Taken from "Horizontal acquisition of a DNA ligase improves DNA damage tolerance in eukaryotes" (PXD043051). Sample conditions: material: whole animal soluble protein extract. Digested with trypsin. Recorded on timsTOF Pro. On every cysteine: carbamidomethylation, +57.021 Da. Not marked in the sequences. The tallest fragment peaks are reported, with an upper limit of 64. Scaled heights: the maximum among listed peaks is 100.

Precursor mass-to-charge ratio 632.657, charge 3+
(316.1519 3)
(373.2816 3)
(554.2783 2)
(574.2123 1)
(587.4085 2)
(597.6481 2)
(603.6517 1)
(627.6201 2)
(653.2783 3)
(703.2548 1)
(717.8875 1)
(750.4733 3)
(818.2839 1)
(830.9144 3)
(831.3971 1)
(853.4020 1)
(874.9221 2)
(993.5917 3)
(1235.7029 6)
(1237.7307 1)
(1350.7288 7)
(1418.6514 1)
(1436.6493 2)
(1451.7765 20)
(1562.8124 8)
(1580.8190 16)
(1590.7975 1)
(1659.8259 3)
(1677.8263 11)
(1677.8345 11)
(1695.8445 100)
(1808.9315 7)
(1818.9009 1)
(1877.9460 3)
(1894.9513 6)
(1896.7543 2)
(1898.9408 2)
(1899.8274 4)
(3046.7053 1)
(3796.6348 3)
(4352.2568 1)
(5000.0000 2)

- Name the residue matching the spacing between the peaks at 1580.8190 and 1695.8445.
  They sit 115.0255 apart, and that matches aspartate (D) (residue mass 115.0269).

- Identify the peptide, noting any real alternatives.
  SLDETDNQDKYTLLIK, 99%

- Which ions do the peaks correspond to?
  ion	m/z
y14	1695.84
y12	1451.78
y13	1580.82
y14-H2O	1677.83
y13-H2O	1562.81
y11	1350.73
y15	1808.93
y10	1235.70
b3	316.15
y8	993.59
y3	373.28
y6	750.47
y5	587.41
y15+++	603.65